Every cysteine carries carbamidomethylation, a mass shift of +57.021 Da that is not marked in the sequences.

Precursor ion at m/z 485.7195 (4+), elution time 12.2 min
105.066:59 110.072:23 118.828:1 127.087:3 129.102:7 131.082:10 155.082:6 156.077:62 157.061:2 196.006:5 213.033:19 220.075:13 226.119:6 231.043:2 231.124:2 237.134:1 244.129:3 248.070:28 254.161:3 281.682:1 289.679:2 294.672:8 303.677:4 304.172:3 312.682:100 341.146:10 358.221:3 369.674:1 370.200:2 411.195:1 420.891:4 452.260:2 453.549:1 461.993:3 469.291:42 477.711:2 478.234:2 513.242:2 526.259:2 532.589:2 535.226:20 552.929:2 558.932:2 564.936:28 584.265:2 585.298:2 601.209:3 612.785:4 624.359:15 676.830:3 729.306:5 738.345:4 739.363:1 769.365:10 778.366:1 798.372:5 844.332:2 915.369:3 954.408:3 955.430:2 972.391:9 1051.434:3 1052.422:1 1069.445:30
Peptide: SCPGADKGPDTDDPRSKH
Estimated probability: 0.99
Other possibilities: none close
Theoretical neutral mass: 1938.8490 Da | Share of listed intensity explained: 60% | Bond coverage: 8 of 17 | Protein: Protein kinase C alpha type (PRKCA, P17252) | Position in protein: 85-102 | Termini: one end was not made by the enzyme
Peak labels:
110.072  immonium H
127.087  int PG-28
155.082  int PG
156.077  y1
220.075  a2
226.119  int PGA
244.129  int DK
248.070  b2
254.161  int PR
303.677  y5-18^2+
304.172  y5-17^2+
312.682  y5^2+
341.146  int PGAD
370.200  y6^2+
469.291  int PRSK
478.234  y8^2+
526.259  int PGADKG
532.589  y15^3+
564.936  y16^3+
612.785  y11^2+
624.359  y5
676.830  y12^2+
798.372  y15^2+

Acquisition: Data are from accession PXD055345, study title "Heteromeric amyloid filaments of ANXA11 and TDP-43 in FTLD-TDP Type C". Organism of origin: Homo sapiens. Conditions of this sample: material: prefrontal cortex, sarkosyl-insoluble filament extract; clinical group: FTLD-TDP type C; extract: sarkosyl-insoluble, chymotrypsin digest; fraction: 1. Proteins were digested with chymotrypsin. Fragmentation was carried out by HCD, with Q Exactive Plus as the instrument.